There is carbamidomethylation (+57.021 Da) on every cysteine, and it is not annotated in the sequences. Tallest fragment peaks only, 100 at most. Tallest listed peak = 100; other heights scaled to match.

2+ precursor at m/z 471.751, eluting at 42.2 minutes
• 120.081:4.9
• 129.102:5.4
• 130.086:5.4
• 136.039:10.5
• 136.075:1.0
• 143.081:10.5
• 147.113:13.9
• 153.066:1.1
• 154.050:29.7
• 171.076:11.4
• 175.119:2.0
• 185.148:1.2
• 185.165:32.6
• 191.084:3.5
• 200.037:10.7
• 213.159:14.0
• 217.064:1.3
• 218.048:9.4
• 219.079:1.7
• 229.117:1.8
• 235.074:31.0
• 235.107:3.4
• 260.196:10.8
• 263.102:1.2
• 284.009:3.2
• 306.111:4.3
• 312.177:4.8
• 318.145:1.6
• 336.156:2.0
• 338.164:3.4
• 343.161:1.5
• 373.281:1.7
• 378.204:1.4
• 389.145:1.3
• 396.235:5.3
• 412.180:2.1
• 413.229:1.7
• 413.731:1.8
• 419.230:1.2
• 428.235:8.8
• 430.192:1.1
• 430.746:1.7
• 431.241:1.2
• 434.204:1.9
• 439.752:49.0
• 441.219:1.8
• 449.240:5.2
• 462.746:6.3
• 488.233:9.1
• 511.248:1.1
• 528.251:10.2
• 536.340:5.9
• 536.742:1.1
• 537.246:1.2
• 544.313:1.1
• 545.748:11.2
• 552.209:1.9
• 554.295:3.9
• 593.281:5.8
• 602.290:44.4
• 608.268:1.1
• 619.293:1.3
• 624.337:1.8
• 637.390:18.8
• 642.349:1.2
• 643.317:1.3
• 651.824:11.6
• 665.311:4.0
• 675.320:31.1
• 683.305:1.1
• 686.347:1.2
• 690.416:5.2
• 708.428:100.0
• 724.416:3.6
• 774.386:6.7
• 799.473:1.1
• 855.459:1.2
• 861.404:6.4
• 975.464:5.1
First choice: SM[+15.9949]ATYILK
Conf.: 0.99
Also possible: none in contention
Mods: oxidation on M2; Bond coverage: 7 of 7; Protein match: Mechanosensitive cation channel TMEM63A (TMEM63A, O94886); Residues: 358-365; Taxon: Homo sapiens; Measured neutral mass: 941.487 Da; Residues whose order the peaks leave open: none
Assignments: 708.428 [y6], 439.752 [p-CH4SO++], 235.074 [b2], 637.390 [y5], 147.113 [y1], 171.076 [b2-CH4SO], 260.196 [y2], 428.235 [y7++], 462.746 [p-H2O++], 536.340 [y4], 129.102 [y1-H2O], 130.086 [y1-NH3], 396.235 [y7-CH4SO++], 690.416 [y6-H2O], 449.240 [ATYI internal], 306.111 [b3], 336.156 [ATY internal], 552.209 [b5-H2O], 373.281 [y3], 318.145 [ATY-H2O internal], 343.161 [b4-CH4SO], 378.204 [TYI internal], 389.145 [b4-H2O], 217.064 [b2-H2O], 419.230 [y7-H2O++], 855.459 [y7], 683.305 [b6], 136.075 [Imm-Y]

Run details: This one is from Homo sapiens. Digested with trypsin. Fragmentation method: HCD.